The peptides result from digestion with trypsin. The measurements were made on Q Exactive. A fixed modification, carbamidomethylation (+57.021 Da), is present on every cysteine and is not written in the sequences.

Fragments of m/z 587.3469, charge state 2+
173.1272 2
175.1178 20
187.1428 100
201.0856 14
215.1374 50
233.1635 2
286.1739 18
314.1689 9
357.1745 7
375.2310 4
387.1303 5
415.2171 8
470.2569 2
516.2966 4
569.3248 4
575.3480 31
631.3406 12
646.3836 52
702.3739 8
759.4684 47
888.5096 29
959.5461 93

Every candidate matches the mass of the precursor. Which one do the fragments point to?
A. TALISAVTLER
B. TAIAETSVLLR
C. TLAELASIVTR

Option C, TLAELASIVTR. Matched b and y ions per candidate: 3 for A, 3 for B and 10 for C.

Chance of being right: 99%
Explained peaks:
m/z 175.1178: y1
m/z 187.1428: a2
m/z 201.0856: int(AE)
m/z 215.1374: b2
m/z 286.1739: b3
m/z 314.1689: int(LAE)
m/z 375.2310: y3
m/z 415.2171: b4
m/z 575.3480: y5
m/z 646.3836: y6
m/z 759.4684: y7
m/z 888.5096: y8
m/z 959.5461: y9